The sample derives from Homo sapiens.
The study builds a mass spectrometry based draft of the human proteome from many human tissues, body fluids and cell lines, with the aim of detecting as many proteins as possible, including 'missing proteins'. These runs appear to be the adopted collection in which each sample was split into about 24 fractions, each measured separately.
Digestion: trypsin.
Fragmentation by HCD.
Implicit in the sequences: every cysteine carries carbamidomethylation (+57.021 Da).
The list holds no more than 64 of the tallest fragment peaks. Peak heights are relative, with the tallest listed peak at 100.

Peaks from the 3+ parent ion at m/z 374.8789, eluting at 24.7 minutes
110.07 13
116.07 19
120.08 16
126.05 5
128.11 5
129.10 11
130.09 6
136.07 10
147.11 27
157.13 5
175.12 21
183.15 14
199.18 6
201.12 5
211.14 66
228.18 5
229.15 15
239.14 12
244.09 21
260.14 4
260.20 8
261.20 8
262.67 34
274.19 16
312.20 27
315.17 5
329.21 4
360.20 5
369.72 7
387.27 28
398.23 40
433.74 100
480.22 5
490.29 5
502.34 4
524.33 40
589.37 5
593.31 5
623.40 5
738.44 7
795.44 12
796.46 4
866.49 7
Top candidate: (ac)-TLAGDVHIVR
Confidence in the match: 99%
Modified residues: acetylation on the N-terminus | Calculated mass: 1121.6193 Da | Mass error: -3.9 ppm | Intensity explained: 64% | Source protein: Vacuolar protein sorting-associated protein 29 (VPS29, Q9UBQ0) | Position in protein: 51-60 | Protein's organism: Homo sapiens | Order not fixed by the main ion series: none
Marked peaks: 110.07 (immonium H), 116.07 (a1), 175.12 (y1), 229.15 (a2), 239.14 (b2-18), 244.09 (internal AGD), 262.67 (y4^2), 274.19 (y2), 312.20 (y5^2), 369.72 (y6^2), 387.27 (y3), 398.23 (y7^2), 433.74 (y8^2), 490.29 (y9^2), 524.33 (y4), 623.40 (y5), 738.44 (y6), 795.44 (y7), 866.49 (y8)